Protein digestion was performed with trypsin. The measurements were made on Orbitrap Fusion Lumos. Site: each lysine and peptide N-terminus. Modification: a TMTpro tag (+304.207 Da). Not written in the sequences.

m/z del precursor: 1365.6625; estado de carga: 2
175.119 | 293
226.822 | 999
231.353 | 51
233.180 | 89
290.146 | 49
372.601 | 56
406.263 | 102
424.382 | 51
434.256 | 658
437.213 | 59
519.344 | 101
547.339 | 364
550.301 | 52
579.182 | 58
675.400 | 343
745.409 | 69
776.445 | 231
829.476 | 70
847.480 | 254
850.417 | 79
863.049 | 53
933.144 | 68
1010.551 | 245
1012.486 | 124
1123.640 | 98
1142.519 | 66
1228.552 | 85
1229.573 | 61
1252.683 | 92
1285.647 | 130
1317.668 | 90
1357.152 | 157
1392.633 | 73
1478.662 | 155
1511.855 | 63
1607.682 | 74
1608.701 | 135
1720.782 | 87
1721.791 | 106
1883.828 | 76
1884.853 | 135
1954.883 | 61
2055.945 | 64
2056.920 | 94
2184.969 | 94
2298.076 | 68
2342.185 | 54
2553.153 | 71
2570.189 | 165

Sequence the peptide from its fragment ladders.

For the precursor at m/z 1365.6625 in charge state 2+, the neutral mass is 2729.310 Da.

y series, C-terminal end first, starting from the mass of water plus a proton (19.018):
y1 175.119: +156.101 = R
y2 290.146: +115.027 = D
y3 437.213: +147.067 = F
y4 550.301: +113.088 = L/I
y(n) 1012.486: +462.185 = an unassigned stretch
y(n) 1228.552: +216.066 = a gap that could be D + T, or E + S
y(n) 1478.662: +250.110 = a gap that could be S + Y
y(n) 1720.782: +242.120 = a gap that could be E + L/I, or N + Q
y(n) 1883.828: +163.046 = Y
y(n) 1954.883: +71.055 = A
y(n) 2055.945: +101.062 = T
Remainder from the last y ion to MH+: 674.37 = an unassigned stretch

With a proton (1.007) as the starting point, the b ladder from the N-terminus reads:
b1 434.256: +433.249 = E with the terminal +304.21
b2 547.339: +113.083 = L/I
b3 675.400: +128.061 = Q
b4 776.445: +101.045 = T
b5 847.480: +71.035 = A
b6 1010.551: +163.071 = Y
b7 1123.640: +113.089 = L/I
b8 1252.683: +129.043 = E

Putting the steps together: ELQTAYLE[250.110][216.066][462.185]LFDR. This is not a full sequence. Read L as L or I.

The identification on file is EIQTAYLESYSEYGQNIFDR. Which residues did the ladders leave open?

SY weighs 250.095, for the gap of 250.110.
SE weighs 216.075, for the gap of 216.066.
YGQN weighs 462.186, for the gap of 462.185.
Calculated mass 2729.315 Da; observed 2729.310 Da.

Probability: 0.99
Identified fragments: 175.119: y1 | 290.146: y2 | 406.263: a1 | 434.256: b1 | 437.213: y3 | 519.344: a2 | 547.339: b2 | 550.301: y4 | 675.400: b3 | 776.445: b4 | 829.476: b5-H2O | 847.480: b5 | 1010.551: b6 | 1012.486: y8 | 1123.640: b7 | 1228.552: y10 | 1252.683: b8 | 1357.152: parent-NH3²⁺ | 1478.662: y12 | 1607.682: y13 | 1720.782: y14 | 1721.791: y14 iso1 | 1883.828: y15 | 1954.883: y16 | 2055.945: y17